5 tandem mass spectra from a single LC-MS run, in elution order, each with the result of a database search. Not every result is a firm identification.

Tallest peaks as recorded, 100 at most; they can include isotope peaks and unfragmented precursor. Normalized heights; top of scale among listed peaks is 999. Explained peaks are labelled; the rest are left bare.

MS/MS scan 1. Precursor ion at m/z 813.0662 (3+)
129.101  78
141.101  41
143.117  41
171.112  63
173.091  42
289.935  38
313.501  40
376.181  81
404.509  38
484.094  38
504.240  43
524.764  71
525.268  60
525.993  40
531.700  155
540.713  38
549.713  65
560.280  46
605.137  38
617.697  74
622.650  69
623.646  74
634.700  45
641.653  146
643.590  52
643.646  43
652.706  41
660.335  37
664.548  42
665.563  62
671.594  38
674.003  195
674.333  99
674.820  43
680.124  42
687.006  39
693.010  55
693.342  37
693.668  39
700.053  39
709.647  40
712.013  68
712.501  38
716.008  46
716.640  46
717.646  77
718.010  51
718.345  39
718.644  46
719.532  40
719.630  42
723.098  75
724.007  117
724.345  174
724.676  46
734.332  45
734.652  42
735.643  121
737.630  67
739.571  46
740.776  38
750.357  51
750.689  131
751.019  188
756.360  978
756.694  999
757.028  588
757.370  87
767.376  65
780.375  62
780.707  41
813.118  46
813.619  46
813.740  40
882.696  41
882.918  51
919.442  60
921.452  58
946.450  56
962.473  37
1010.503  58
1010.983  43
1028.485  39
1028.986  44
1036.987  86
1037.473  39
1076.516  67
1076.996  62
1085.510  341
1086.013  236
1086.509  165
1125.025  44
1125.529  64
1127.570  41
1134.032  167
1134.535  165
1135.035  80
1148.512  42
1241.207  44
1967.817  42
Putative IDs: unassigned

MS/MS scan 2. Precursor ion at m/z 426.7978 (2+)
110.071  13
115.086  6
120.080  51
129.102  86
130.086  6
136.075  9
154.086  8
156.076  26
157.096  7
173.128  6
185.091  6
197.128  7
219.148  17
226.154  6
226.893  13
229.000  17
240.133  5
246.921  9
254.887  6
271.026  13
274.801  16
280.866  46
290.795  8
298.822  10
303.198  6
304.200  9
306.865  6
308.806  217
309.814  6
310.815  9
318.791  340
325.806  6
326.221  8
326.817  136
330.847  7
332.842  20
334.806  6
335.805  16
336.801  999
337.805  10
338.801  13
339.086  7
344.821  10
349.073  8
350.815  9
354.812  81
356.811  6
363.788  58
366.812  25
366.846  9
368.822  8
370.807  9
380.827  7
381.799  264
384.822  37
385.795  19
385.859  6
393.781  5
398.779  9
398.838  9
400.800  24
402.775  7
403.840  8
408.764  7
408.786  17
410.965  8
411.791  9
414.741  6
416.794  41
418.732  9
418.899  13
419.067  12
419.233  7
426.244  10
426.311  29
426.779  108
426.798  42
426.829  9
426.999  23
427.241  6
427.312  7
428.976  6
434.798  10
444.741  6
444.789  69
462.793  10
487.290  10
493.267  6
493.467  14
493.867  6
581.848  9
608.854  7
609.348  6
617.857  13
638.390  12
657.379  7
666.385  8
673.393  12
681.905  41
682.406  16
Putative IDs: no confident match

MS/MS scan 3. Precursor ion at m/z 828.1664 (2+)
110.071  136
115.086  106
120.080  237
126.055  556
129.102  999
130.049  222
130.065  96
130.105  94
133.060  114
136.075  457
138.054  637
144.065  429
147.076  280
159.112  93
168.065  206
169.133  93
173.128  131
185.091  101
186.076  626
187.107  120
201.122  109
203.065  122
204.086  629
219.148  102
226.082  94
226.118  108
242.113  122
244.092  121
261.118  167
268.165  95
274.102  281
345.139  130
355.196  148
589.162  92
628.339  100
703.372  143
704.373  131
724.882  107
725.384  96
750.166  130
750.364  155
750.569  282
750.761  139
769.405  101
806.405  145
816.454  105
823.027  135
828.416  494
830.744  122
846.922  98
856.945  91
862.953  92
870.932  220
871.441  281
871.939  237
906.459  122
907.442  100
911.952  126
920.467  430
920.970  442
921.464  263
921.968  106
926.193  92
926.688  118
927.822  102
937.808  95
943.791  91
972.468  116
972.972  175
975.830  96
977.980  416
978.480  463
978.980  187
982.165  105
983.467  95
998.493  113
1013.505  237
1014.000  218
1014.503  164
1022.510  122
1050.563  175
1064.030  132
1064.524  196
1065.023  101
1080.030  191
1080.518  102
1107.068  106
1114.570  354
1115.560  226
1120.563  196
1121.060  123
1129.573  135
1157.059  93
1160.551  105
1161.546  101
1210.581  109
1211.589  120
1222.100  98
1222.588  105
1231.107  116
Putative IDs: unknown

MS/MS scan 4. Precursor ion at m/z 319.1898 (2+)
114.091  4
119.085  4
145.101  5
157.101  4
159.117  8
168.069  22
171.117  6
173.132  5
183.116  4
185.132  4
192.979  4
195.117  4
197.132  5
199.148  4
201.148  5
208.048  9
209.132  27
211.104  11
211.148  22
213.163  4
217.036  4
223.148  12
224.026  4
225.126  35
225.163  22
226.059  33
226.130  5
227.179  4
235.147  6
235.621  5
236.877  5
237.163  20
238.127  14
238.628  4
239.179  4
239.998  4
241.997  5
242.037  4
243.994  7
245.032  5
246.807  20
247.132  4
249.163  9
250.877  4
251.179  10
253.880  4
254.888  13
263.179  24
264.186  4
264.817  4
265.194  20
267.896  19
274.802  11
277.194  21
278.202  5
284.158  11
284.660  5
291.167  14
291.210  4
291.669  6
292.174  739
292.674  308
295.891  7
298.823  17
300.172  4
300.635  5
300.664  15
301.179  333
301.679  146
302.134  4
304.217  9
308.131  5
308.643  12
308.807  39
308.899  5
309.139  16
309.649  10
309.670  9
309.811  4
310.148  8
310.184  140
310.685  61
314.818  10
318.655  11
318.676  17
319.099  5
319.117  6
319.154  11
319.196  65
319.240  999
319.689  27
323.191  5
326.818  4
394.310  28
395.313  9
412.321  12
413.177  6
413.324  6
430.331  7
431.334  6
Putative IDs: no peptide assigned

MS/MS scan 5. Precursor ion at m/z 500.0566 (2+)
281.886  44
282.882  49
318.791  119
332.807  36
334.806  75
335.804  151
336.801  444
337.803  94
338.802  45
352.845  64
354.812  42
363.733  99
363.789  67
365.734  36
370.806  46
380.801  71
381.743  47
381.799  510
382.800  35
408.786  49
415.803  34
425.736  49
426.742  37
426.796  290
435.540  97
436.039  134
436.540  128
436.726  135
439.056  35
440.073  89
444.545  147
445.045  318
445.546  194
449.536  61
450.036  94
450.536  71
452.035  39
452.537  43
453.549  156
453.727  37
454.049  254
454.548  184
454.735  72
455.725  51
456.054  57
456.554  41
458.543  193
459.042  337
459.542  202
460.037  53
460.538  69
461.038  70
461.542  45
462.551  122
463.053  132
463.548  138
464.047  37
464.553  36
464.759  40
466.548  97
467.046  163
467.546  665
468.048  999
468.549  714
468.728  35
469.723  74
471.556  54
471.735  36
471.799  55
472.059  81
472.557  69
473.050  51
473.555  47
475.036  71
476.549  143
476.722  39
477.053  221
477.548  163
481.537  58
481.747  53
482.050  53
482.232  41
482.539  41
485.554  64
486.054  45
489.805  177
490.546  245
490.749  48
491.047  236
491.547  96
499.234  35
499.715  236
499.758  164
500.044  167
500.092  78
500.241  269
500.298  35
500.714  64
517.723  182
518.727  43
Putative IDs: no confident match

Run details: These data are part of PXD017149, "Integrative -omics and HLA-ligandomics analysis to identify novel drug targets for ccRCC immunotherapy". Organism: Homo sapiens. Experimental condition: material: tumor tissue; clinical group: clear cell renal cell carcinoma; extract: HLA class II peptides (Tü39 and L243 immunoprecipitation). Proteolytic digestion was not part of the sample preparation. Acquired on LTQ Orbitrap with HCD.